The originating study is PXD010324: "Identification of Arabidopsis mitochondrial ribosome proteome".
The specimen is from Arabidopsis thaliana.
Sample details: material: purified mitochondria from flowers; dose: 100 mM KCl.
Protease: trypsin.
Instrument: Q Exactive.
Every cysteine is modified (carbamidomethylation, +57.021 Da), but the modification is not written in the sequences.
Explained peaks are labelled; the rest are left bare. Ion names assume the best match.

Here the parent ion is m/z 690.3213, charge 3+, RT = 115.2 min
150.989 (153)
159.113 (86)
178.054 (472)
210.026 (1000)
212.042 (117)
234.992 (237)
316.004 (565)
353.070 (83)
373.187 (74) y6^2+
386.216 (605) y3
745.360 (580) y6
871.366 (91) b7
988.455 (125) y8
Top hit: FGMEKYDPINEPFDPNR
Probability: 0.90
Mods: none | Calculated mass: 2067.9360 Da | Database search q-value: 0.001 | Observed mass: 2067.942 Da | Order taken from the database: F1-D7, P8-I9, N10-E11, P12-D14, P15-R17